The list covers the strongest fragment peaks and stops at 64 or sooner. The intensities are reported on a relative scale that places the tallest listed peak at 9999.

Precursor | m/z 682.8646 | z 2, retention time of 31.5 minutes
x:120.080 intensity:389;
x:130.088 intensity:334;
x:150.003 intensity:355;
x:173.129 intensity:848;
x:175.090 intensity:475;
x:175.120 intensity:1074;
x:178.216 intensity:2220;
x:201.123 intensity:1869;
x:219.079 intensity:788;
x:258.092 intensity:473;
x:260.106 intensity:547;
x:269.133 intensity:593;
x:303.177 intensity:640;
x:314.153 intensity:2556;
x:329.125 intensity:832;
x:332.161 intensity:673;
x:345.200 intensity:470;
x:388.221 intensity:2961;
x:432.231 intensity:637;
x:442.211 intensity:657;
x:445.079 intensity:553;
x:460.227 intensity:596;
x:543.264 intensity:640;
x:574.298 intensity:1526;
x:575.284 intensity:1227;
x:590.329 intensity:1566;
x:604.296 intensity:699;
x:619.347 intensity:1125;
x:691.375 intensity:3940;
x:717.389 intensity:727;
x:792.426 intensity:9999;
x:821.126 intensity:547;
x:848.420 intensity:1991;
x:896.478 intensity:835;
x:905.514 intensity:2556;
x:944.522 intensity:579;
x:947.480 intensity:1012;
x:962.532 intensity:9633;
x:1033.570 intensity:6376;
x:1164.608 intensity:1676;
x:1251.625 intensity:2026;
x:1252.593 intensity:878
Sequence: ISMAGLTTSTVQR, very high
Modified residues: none | Elemental formula: C56H101N17O20S | Theoretical neutral mass: 1363.7129 Da | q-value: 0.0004 | From protein: Uncharacterized protein (I4F81_000181, A0ACC3BI44) | Location: 400-412 | Observed mass: 1363.715 Da | Residues the ladder does not order: S9-V11
Peak assignments: {"175.120": "y1 +R", "303.177": "y2 +Q", "590.329": "y5 +STV", "691.375": "y6 +T", "792.426": "y7 +T", "905.514": "y8 +L", "962.532": "y9 +G", "1033.570": "y10 +A", "1164.608": "y11 +M", "1251.625": "y12 +S", "201.123": "b2 +IS", "332.161": "b3 +M", "460.227": "b5 +AG", "944.522": "y9-H2O", "574.298": "y11-NH3++", "314.153": "b3-H2O", "442.211": "b5-H2O", "173.129": "a2", "432.231": "a5", "219.079": "int(SM)", "260.106": "int(MAG)"}

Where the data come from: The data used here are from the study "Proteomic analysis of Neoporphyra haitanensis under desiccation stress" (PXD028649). Biological source: Pyropia haitanensis. The sample: material: thalli; treatment: desiccation to 5% relative water content. Proteins were digested with trypsin. Spectra were acquired by HCD fragmentation; the instrument was Orbitrap Fusion Lumos.